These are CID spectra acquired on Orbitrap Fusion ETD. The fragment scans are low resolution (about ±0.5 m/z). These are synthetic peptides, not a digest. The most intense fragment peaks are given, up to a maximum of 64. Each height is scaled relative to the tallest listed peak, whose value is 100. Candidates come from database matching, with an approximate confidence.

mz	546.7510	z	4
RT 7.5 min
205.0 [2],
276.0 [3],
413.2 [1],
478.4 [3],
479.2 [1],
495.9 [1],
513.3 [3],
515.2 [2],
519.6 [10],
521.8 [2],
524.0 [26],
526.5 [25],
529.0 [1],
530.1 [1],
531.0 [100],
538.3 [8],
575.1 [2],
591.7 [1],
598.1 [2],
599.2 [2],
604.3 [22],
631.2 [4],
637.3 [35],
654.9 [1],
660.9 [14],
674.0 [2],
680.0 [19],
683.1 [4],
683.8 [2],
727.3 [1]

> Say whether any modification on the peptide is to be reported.
Yes, namely oxidation on M1 and carbamidomethylation on C6.

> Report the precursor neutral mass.
Applying (m/z − 1.00728) × 4 yields 2182.975 Da.

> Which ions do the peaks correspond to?
y14+++ at 575.1; y17+++ at 660.9; y18+++ at 680.0; b2 at 205.0; y9-H2O++ at 538.3; y15+++ or b6-H2O at 604.3; y16+++ or b17+++ at 637.3

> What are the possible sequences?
{"M(ox)GAVSC(cam)RQGQHTQQGEHTR": 0.99}

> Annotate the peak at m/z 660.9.
The identity of the m/z 660.9 peak is y17+++: the last 17 residues (AVSCRQGQHTQQGEHTR), charge 3+.

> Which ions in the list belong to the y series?
y14, y17 and y18.